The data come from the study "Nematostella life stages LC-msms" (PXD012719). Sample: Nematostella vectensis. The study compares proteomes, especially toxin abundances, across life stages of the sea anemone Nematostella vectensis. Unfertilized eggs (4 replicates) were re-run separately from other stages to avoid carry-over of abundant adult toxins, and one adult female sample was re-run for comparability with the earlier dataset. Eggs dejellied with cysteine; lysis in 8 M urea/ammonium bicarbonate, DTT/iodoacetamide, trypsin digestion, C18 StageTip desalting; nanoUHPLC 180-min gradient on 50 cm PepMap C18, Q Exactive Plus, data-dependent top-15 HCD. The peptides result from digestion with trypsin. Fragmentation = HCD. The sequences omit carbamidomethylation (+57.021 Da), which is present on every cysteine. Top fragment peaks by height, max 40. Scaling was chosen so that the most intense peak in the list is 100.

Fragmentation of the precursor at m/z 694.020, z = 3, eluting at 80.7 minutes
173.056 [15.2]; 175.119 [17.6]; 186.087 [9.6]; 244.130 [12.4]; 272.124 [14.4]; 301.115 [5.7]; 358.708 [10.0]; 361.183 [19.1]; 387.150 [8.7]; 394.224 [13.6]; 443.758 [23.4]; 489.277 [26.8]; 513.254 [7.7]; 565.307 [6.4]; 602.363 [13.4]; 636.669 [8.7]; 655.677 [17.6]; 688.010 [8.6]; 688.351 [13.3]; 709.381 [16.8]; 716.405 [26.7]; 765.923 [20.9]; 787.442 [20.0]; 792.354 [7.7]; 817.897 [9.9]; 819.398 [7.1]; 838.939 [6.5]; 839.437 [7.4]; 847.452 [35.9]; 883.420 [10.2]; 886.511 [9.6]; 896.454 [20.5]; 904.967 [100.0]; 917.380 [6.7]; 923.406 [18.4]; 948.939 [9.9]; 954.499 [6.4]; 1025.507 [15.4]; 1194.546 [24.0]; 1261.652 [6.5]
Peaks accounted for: 175.119 y1 +R, 361.183 y3 +GE, 489.277 y4 +K, 602.363 y5 +L, 716.405 y6 +N, 358.708 y6²⁺, 787.442 y7 +A, 394.224 y7²⁺, 886.511 y8 +V, 443.758 y8²⁺, 1261.652 y11 +PYD, 709.381 y12²⁺ +R, 765.923 y13²⁺ +I, 847.452 y14²⁺ +Y, 904.967 y15²⁺ +D, 954.499 y16²⁺ +V, 636.669 y16³⁺, 655.677 y17³⁺ +G, 173.056 b2 +DG, 272.124 b3 +V, 387.150 b4 +D, 819.398 b7 +YIR, 1194.546 b10 +PYD, 838.939 y14-NH3²⁺, 896.454 y15-NH3²⁺, 244.130 a3, 688.010 p-H2O³⁺, 688.351 p-NH3³⁺, 186.087 internal AN, 839.437 y14-NH3²⁺ M+1
Putative peptide: DGVDYIRPYDVANLKGER
Estimated confidence: high
Theoretical neutral mass: 2079.0385 Da
Share of listed intensity explained: 85%
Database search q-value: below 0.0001
Organism: Nematostella vectensis
Neutral mass: 2079.038 Da